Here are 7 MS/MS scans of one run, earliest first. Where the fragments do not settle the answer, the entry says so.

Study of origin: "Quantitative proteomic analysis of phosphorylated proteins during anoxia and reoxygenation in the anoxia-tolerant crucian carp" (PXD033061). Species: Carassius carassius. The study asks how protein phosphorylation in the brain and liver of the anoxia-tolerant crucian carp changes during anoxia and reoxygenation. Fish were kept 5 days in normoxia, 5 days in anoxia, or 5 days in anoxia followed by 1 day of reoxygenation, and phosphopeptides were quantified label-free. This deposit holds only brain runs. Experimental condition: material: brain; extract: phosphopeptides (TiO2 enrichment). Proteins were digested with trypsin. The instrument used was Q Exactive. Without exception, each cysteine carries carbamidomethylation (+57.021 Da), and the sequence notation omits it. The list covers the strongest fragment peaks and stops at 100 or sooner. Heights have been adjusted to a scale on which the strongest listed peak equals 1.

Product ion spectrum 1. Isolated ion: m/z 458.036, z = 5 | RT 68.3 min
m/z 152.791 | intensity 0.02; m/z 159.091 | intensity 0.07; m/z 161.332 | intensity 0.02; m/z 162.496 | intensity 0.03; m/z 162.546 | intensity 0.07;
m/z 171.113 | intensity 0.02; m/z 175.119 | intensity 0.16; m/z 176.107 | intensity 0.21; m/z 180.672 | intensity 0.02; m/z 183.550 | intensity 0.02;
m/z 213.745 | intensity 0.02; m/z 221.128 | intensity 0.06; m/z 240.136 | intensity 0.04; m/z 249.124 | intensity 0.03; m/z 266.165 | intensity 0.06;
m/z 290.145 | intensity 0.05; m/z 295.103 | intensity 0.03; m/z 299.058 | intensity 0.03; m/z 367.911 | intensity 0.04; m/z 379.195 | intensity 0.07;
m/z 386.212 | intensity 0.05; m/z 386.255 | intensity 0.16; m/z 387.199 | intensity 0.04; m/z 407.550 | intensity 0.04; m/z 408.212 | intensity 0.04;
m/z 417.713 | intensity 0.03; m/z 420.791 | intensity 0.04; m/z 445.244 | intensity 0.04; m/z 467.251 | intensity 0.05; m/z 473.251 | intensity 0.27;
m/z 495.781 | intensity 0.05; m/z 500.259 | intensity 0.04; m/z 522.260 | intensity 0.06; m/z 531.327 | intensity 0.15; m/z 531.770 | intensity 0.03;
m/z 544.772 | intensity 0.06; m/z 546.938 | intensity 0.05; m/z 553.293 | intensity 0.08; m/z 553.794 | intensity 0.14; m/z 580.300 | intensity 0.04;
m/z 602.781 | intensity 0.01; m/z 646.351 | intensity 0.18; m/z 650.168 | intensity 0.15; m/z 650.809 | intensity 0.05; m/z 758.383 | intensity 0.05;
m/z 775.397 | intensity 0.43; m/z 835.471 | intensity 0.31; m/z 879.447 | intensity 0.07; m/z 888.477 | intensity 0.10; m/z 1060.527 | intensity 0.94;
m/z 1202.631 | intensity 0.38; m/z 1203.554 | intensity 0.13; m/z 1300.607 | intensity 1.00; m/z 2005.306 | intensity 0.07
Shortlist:
  FTGIKHEWQVN[Deamidated]GLEDIKDR (good)
Molecular formula: C102H156N28O32 | Explained intensity: 43% | Bonds covered: 11 of 18 | From protein: Cofilin-1 (cfl1, A0A6P6L9Z3) | Residues the ladder does not order: F1-T2, G3-W8, I16-K17
Peak assignments:
y9+: 1060.53
y6+: 775.40
y8++: 473.25
y5+: 646.35
y1+: 175.12
y4+: 531.33
y7+: 888.48
y6-H2O++: 379.20
imm W: 159.09
y4++: 266.17
a2+: 221.13
y9-NH3++: 522.26
y2+: 290.15
y10++: 580.30
b8++: 500.26
y10+++: 387.20
b2+: 249.12
internal GI: 171.11

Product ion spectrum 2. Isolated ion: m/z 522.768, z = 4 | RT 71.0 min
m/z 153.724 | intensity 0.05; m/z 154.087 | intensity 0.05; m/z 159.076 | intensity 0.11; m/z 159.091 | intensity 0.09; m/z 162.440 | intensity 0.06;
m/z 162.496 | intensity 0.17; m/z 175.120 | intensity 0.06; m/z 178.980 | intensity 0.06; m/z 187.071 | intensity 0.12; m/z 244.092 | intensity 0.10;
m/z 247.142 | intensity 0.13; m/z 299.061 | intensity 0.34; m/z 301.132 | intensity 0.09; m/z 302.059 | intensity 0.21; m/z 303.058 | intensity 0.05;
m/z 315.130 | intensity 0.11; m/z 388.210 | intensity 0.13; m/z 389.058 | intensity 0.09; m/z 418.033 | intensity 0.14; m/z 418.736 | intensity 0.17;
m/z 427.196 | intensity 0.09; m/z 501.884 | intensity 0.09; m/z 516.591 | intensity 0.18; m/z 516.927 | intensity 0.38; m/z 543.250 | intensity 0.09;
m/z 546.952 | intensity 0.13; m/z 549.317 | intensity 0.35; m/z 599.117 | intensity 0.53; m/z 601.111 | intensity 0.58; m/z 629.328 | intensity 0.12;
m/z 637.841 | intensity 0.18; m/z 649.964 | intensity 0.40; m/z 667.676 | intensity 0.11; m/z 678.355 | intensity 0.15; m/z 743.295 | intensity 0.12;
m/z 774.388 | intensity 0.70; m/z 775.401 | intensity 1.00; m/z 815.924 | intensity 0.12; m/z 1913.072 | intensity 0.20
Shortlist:
  ADQLISADHYAKPEIFNR (good)
Molecular formula: C93H142N26O29 | Explained intensity: 43% | Bonds covered: 8 of 17 | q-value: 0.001 | Specificity: one end was not made by the enzyme | Residues the ladder does not order: A1-D2, S6-D8, H9-K12, I15-N17
Peak assignments:
y6+: 775.40
y13++: 774.39
y4+: 549.32
y10++: 637.84
y13+++: 516.59
y5+: 678.36
y6++: 388.21
b2+: 187.07
y10-NH3++: 629.33
a2+: 159.08
b3+: 315.13
internal DQ: 244.09
internal HY: 301.13
y1+: 175.12

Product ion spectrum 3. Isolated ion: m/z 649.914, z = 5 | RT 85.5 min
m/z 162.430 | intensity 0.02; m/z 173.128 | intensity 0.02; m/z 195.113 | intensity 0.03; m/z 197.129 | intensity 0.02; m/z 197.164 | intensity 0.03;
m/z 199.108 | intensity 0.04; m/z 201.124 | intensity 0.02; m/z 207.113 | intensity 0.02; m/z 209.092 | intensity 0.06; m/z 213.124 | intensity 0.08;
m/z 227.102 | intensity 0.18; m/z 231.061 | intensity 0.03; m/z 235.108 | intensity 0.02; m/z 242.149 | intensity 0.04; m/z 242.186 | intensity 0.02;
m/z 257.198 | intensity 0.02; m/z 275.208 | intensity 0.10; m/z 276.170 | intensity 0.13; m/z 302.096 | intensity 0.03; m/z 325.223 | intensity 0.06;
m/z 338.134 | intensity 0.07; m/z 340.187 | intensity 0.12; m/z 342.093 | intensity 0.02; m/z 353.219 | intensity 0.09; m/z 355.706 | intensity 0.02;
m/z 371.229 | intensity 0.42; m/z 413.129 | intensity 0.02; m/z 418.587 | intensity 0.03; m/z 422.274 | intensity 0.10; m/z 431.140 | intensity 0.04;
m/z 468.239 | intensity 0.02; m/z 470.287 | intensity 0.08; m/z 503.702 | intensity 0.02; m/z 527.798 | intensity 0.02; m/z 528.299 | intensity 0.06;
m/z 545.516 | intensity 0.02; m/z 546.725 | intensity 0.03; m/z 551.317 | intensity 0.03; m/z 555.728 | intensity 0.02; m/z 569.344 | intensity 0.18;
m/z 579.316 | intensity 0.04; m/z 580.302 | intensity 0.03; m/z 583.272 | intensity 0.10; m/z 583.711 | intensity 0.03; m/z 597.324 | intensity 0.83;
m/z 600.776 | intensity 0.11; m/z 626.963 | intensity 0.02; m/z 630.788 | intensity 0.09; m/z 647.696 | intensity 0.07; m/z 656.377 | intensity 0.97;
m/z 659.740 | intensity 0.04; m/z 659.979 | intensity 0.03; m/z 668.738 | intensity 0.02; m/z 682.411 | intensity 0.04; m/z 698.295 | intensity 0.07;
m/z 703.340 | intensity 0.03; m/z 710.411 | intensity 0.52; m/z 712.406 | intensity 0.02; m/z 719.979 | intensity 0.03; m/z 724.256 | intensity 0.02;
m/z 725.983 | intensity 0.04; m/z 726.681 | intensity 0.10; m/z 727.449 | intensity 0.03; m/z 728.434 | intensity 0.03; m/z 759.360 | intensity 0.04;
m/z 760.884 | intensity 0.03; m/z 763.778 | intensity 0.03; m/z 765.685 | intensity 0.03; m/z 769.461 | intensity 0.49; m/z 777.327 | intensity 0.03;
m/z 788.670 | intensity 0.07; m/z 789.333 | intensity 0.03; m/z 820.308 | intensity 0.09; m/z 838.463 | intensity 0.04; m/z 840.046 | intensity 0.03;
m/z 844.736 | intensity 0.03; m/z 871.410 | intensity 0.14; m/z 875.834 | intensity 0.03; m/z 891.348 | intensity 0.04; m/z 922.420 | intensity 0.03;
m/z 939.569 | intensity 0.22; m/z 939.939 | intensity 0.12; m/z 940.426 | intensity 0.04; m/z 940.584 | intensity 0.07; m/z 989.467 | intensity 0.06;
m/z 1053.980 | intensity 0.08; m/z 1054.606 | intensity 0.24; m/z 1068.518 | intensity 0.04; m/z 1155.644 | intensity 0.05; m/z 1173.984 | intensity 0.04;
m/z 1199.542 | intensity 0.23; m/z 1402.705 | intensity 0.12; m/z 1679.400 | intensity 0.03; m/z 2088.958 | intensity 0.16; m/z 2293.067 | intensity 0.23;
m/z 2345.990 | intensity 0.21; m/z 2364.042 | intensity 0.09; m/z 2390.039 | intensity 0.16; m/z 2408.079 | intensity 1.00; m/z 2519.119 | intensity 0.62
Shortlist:
  KIEPELQDDAEVHSHDCSTN[Deamidated]GLISFFKK (firm)
Molecular formula: C141H217N37O49S | Explained intensity: 82% | Bonds covered: 22 of 27 | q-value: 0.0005 | Residues the ladder does not order: K1-I2, P4-E5, S14-H15, C17-S18
Peak assignments:
y21+: 2408.08
y5+: 656.38
b5+: 597.32
y22-NH3+: 2519.12
b6+: 710.41
y6+: 769.46
b3+: 371.23
y9+: 1054.61
y20+: 2293.07
y8+: 939.57
b21-H2O+: 2345.99
internal EP: 227.10
y4+: 569.34
y21-H2O+: 2390.04
y18-H2O+: 2088.96
y15++: 871.41
internal FK: 276.17
y12+: 1402.71
y16++: 939.94
internal IEP: 340.19
internal PELQD: 583.27
y3+: 422.27
y2+: 275.21
y19+++: 726.68
b3-H2O+: 353.22
b21+: 2364.04
y18++: 1053.98
y8++: 470.29
b21+++: 788.67
internal PELQDD: 698.30
y17++: 989.47
internal EP-H2O: 209.09
y10+: 1155.64
b9+: 1068.52
b7+: 838.46
a6+: 682.41
b5-H2O+: 579.32
b21-NH3++: 1173.98
internal DDAE: 431.14
y13++: 759.36
internal EP-CO: 199.11
internal LQ: 242.15
y17+++: 659.98
internal DD: 231.06
b16++: 922.42
internal DDA: 302.10
b5-NH3+: 580.30
y16+++: 626.96
internal IS: 201.12
y9++: 527.80
internal SF-CO: 207.11
y2-H2O+: 257.20
y12+++: 468.24
b2+: 242.19
internal IS-CO: 173.13
b6++: 355.71
internal SF: 235.11

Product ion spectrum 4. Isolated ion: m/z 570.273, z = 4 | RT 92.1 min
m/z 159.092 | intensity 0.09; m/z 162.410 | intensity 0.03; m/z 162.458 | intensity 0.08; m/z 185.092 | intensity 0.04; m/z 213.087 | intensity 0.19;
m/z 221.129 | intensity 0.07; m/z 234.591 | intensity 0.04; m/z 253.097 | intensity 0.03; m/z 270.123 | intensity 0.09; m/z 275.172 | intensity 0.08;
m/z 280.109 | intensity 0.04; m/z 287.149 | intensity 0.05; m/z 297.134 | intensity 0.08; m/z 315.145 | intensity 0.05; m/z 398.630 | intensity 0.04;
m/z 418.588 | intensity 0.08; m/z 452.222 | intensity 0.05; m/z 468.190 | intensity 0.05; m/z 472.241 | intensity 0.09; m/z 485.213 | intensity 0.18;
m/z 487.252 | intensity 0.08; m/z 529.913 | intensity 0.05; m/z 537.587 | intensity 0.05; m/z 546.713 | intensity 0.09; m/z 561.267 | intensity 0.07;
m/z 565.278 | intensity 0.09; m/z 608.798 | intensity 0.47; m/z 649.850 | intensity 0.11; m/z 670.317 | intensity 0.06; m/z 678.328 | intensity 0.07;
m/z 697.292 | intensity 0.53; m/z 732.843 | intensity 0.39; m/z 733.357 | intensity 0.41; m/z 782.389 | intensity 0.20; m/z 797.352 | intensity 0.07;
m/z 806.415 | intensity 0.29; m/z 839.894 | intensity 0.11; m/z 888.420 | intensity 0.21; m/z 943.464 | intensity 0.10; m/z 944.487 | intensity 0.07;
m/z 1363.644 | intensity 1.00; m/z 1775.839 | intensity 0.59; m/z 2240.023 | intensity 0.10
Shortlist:
  QWTSPDVTFSWHYRPDGAK (firm)
Molecular formula: C105H144N28O30 | Explained intensity: 75% | Bonds covered: 12 of 18 | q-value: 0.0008 | From protein: Myelin protein P0-like isoform X1 (LOC113045081, A0A6P6JN32) | Specificity: one end was not made by the enzyme | Residues the ladder does not order: Q1-W2, T3-S4, Y13-R14, P15-D16, G17-K19
Peak assignments:
y11+: 1363.64
y15+: 1775.84
b6-H2O+: 697.29
y10++: 608.80
y12++: 732.84
y7+: 806.42
y15++: 888.42
y13++: 782.39
internal PD: 213.09
b4-H2O+: 485.21
y14++: 839.89
y8+: 943.46
y9++: 565.28
imm W: 159.09
y8++: 472.24
y3+: 275.17
y5+: 487.25
b2-H2O+: 297.13
b7-NH3+: 797.35
b2+: 315.15
a2+: 287.15
internal SP: 185.09

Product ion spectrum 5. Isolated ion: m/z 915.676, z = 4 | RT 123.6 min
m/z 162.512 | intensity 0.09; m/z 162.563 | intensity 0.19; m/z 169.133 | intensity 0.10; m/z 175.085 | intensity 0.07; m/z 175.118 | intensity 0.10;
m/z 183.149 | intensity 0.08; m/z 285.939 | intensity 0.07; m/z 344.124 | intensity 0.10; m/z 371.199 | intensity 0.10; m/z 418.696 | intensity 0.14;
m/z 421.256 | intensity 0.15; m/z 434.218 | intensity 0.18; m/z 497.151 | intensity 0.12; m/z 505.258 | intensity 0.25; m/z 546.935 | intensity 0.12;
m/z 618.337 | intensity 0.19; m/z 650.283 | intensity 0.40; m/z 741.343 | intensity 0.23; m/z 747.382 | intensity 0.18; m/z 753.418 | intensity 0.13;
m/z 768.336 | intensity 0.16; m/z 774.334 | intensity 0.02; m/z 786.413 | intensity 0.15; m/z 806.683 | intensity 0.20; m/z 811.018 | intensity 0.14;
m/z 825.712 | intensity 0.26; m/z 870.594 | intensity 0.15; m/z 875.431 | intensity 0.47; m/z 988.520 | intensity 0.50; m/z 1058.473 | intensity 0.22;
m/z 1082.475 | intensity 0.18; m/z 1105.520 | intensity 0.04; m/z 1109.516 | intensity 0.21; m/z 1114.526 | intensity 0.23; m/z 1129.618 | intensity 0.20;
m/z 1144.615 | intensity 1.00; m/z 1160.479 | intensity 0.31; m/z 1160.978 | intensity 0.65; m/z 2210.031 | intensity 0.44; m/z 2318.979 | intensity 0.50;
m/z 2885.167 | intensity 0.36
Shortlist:
  RDT[Phospho]RPN[Deamidated]DQRDGVSPEAGDASNPVGVLQELAMQR (tentative)
  RDT[Phospho]RPNDQRDGVSPEAGDASN[Deamidated]PVGVLQELAMQR (speculative)
  RDT[Phospho]RPNDQ[Deamidated]RDGVSPEAGDASNPVGVLQELAMQR (speculative)
From protein: Interferon-inducible double-stranded RNA-dependent protein kinase activator A homolog (LOC113053493, A0A6P6KPY5)
Peak assignments (best match):
y10+: 1144.62
b21++ isotope: 1160.98
y8+: 988.52
y7+: 875.43
b21++: 1160.48
y4+: 505.26
y5+: 618.34
y3+: 434.22
y6+: 747.38
y1+: 175.12

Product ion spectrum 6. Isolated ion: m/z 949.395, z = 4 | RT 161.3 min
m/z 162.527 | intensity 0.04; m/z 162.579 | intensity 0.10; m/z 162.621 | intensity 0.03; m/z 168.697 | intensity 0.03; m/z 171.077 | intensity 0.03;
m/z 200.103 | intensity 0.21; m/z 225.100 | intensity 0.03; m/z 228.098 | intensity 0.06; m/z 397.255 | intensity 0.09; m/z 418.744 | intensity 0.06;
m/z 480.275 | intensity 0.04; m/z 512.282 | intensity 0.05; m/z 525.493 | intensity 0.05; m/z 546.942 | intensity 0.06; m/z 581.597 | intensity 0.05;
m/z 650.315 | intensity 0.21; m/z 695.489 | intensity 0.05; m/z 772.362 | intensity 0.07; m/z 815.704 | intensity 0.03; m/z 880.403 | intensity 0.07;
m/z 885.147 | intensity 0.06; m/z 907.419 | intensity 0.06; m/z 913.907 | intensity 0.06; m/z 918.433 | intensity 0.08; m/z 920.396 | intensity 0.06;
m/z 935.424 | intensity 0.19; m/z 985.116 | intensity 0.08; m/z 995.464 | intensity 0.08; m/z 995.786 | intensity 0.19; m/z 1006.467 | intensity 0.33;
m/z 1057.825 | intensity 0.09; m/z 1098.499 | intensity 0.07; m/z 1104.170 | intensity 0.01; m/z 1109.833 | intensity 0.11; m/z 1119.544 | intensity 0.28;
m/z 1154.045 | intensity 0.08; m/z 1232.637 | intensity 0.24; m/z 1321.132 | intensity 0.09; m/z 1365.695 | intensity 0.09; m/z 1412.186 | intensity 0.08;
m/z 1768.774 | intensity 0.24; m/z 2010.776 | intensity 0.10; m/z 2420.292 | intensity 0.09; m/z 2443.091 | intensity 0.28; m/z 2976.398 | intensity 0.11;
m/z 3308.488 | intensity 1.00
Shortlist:
  TS[Phospho]TSSWSEEPVHSNMDIS[Phospho]TGHMILAYMEDHLK as its M+1 isotope (speculative)
  TS[Phospho]TSSWSEEPVHS[Phospho]NMDISTGHMILAYMEDHLK as its M+1 isotope (speculative)
  TS[Phospho]TSSWS[Phospho]EEPVHSNMDISTGHMILAYMEDHLK as its M+1 isotope (speculative)
  TS[Phospho]TSS[Phospho]WSEEPVHSNMDISTGHMILAYMEDHLK as its M+1 isotope (speculative)
The site of the modification is ambiguous.
Peak assignments (best match):
y8+: 1006.47
y9+: 1119.54
y10+: 1232.64
y7+: 935.42
y3+: 397.26
y6+: 772.36
y4+: 512.28
b2-H3PO4+: 171.08

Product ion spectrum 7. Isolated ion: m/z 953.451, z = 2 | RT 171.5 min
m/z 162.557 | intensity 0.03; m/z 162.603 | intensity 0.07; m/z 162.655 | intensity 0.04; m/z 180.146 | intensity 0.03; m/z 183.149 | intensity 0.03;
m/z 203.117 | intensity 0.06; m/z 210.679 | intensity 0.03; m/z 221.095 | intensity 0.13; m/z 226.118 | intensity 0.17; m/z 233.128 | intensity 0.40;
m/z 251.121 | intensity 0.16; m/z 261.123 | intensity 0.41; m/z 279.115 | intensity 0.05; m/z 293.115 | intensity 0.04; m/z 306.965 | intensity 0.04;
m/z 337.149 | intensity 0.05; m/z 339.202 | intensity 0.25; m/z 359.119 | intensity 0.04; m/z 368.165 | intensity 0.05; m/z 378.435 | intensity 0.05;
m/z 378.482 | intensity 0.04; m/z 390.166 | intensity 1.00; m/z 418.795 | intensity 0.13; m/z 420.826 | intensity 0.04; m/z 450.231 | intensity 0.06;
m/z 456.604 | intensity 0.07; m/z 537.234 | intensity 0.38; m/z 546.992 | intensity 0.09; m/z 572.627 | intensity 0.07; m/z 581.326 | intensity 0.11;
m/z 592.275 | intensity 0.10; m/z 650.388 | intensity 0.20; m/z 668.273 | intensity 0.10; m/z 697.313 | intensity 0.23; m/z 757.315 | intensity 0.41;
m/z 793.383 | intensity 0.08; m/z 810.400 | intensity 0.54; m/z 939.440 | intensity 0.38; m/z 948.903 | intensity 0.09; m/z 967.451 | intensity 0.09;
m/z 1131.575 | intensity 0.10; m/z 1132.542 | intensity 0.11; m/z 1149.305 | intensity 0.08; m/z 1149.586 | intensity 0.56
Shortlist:
  NN[Deamidated]EPQLLEPIPYEFMA (fair)
  N[Deamidated]NEPQLLEPIPYEFMA (speculative)
The site of the modification is ambiguous.
Peak assignments (best match):
internal PYE: 390.17
b10+: 1149.59
b7+: 810.40
y6+: 757.32
b8+: 939.44
internal PYEF: 537.23
internal PQL: 339.20
b6+: 697.31
y2+: 221.10
internal PQLLE: 581.33
b10-NH3+: 1132.54
internal PYEFM: 668.27
b10-H2O+: 1131.58
y8+: 967.45
b7-NH3+: 793.38
y3+: 368.17
b3+: 359.12